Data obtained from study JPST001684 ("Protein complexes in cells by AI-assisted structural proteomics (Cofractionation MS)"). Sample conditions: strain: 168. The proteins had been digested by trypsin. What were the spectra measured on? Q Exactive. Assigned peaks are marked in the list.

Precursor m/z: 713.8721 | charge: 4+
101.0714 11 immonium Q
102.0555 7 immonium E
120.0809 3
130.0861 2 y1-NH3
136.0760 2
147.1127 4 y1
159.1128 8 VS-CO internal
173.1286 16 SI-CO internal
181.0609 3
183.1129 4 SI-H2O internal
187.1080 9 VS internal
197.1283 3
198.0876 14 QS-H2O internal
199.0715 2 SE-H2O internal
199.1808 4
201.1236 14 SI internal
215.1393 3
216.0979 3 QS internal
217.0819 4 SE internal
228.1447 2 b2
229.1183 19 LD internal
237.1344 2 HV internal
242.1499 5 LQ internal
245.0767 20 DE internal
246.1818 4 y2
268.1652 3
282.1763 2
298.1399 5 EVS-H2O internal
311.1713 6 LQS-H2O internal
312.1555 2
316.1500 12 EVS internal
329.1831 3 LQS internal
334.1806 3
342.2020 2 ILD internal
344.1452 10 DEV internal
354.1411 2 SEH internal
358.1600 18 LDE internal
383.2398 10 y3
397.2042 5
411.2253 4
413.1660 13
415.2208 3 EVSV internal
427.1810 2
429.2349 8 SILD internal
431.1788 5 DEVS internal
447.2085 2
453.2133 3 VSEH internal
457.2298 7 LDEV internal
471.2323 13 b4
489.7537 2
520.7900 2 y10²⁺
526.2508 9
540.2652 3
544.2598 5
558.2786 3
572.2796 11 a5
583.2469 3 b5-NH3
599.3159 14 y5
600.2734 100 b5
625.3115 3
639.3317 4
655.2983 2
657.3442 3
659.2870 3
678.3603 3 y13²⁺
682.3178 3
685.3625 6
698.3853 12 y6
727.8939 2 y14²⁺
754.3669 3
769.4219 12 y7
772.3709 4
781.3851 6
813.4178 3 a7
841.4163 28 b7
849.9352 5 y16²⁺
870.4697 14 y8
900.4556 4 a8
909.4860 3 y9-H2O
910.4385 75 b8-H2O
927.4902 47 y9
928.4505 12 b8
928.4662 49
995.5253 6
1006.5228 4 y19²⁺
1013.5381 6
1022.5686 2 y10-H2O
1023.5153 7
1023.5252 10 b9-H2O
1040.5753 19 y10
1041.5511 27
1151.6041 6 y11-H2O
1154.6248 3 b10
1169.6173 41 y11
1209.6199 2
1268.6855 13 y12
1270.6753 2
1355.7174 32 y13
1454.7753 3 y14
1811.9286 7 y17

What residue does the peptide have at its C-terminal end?
The residue is lysine (K).

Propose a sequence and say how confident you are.
1) RAENELQSILDEVSVEIGTAVSEHVK (confidence 99%)